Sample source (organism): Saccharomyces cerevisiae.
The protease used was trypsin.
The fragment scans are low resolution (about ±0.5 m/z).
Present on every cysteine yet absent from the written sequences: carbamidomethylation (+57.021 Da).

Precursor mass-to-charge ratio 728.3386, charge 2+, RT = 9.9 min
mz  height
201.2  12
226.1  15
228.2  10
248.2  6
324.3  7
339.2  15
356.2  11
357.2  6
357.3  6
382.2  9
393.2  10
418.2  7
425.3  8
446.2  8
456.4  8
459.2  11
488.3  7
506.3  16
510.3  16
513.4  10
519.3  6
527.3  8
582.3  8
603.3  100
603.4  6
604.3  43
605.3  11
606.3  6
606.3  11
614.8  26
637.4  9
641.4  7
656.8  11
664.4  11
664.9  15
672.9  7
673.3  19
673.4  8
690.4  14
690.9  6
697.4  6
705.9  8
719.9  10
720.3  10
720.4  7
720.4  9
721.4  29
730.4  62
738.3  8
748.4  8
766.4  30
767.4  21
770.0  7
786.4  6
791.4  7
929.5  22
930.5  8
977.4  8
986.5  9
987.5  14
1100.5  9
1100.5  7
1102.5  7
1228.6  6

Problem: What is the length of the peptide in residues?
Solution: Peptide length = 13 residues.

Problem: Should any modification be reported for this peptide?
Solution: No modifications to list.

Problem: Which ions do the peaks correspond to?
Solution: 248.2: y2 | 506.3: y4 | 603.3: y5 | 766.4: y6 | 929.5: y7 | 986.5: y8 | 1100.5: y9 | 1228.6: y10 | 614.8: y10++ | 664.4: y11++ | 228.2: b3 | 356.2: b4 | 527.3: b6 | 690.4: b7 | 488.3: y4-H2O | 748.4: y6-H2O | 690.9: y12-H2O++ | 339.2: b4-NH3 | 510.3: b6-NH3 | 673.3: b7-NH3 | 930.5: y7 13C

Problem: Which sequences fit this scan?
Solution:
1. GAVQNGYYPEETK	0.99